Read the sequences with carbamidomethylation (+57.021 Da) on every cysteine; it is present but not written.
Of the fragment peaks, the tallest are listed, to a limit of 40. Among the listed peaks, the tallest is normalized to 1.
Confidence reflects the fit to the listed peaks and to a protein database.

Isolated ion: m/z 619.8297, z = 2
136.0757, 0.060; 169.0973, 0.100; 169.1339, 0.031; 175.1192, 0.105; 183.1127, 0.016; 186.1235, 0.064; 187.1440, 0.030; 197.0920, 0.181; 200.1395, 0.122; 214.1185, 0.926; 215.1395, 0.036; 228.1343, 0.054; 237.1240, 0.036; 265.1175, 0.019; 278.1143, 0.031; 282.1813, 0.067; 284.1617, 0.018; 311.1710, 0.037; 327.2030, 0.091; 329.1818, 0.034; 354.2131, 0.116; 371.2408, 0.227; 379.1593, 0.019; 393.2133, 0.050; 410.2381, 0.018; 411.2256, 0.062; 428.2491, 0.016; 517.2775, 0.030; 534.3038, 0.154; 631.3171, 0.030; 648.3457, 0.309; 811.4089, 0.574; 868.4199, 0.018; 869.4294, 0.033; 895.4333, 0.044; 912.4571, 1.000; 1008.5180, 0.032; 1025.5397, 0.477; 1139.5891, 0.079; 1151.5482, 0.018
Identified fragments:
- y1, 175.1192
- y3, 371.2408
- y4, 534.3038
- y5, 648.3457
- y6, 811.4089
- y7, 912.4571
- y8, 1025.5397
- y9, 1139.5891
- b2, 214.1185
- b3, 327.2030
- b4, 428.2491
- b7, 868.4199
- y3-17, 354.2131
- y4-17, 517.2775
- y5-17, 631.3171
- y7-17, 895.4333
- y8-17, 1008.5180
- b2-17, 197.0920
- b4-18, 410.2381
- b4-17, 411.2256
- a2, 186.1235
- int IT-28, 187.1440
- int NI-28, 200.1395
- int IT, 215.1395
- int NI, 228.1343
- int TY-28, 237.1240
- int TY, 265.1175
- int YN, 278.1143
- int NIT-18, 311.1710
- int NIT, 329.1818
- int TYN, 379.1593
- immonium Y, 136.0757
Likeliest peptide: VNITYNYPVR
Estimated probability: 0.99
Calculated mass: 1237.6455 Da
Bond coverage: 8 of 9
Neutral mass: 1237.645 Da
Order not shown by the fragments: P8-V9

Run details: Biological source: Homo sapiens. Protease: trypsin. Dissociation method: HCD.